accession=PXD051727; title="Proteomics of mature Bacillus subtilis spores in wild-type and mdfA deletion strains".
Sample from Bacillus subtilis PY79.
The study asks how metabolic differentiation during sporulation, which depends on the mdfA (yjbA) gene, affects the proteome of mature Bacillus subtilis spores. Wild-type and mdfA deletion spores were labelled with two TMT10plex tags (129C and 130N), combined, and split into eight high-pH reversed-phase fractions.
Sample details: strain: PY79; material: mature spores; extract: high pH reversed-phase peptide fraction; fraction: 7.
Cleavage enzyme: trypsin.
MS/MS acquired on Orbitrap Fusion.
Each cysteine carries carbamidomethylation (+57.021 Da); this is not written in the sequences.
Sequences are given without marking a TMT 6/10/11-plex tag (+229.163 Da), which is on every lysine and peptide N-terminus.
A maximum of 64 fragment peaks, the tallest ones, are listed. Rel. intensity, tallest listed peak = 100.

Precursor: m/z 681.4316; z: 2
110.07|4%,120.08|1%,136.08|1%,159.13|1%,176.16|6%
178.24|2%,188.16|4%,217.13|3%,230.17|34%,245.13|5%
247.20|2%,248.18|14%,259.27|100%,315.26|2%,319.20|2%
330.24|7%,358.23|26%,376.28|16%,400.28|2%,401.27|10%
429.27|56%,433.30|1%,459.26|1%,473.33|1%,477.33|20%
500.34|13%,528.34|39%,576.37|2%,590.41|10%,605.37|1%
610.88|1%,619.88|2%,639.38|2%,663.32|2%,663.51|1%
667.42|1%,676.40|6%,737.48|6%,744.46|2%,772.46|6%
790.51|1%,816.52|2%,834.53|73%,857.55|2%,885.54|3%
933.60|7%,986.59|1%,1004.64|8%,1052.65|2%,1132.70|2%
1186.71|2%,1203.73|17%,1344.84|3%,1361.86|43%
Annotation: 376.28 [y1 +K]; 477.33 [y2 +T]; 590.41 [y3 +I]; 737.48 [y4 +F]; 834.53 [y5 +P]; 933.60 [y6 +V]; 1004.64 [y7 +A]; 358.23 [b1 +Q]; 429.27 [b2 +A]; 528.34 [b3 +V]; 772.46 [b5 +PF]; 885.54 [b6 +I]; 986.59 [b7 +T]; 816.52 [y5-H2O]; 330.24 [a1]; 401.27 [a2]; 500.34 [a3]; 744.46 [a5]; 857.55 [a6]; 1361.86 [prec]; 217.13 [internal-PF-CO]; 245.13 [internal-PF]; 459.26 [internal-PFIT]; 120.08 [imm F]; 230.17 [whole tag]
Sequence: QAVPFITK
How sure: 99%
Modified residues: only the fixed ones
Formula: C59[13C]8H110N12[15N]2O15
Theoretical neutral mass: 1360.8484 Da
Precursor error: +0.2 ppm
Bond coverage: 7 of 7
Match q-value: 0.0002
Protein: Glycerol-3-phosphate dehydrogenase [NAD(P)+] (gpsA, P46919)
Measured neutral mass: 1360.849 Da
Residues the ladder does not order: none